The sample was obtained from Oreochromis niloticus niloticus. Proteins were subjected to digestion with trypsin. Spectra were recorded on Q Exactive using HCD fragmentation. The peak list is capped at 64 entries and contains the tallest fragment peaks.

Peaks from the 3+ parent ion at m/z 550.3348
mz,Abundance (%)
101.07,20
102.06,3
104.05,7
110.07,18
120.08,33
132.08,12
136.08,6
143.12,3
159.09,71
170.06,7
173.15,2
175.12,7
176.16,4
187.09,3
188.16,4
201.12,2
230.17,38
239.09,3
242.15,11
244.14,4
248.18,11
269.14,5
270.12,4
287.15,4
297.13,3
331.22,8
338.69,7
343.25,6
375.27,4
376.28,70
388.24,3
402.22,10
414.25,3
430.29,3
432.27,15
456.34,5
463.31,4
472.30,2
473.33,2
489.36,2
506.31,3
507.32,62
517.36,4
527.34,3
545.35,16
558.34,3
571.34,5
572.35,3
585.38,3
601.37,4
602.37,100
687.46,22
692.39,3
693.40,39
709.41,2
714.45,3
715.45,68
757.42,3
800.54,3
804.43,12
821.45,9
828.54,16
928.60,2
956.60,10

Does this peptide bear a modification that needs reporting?
Yes, this peptide has a TMT 6/10/11-plex tag on the N-terminus and a TMT 6/10/11-plex tag on K10.

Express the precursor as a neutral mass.
Multiplying (m/z − 1.00728) by 3 gives a neutral mass of 1647.983 Da.

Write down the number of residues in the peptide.
10 residues long.

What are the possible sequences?
[+229.1629]-TTIGIIQWMK[+229.1629], 0.99

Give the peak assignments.
b4	602.37
imm. W	159.09
y1	376.28
b5	715.45
y2	507.32
y3	693.40
cleaved tag	230.17
a5	687.46
imm. Q	101.07
b6	828.54
b3	545.35
b2	432.27
y4-NH3	804.43
int IQ	242.15
b7	956.60
y4	821.45
b1	331.22
imm. M	104.05
y3-NH3++	338.69
a3	517.36
b2-H2O	414.25
a6	800.54
b3-H2O	527.34
a7	928.60

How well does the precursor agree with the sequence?
Theoretical m/z 550.3335; mass error +2.3 ppm.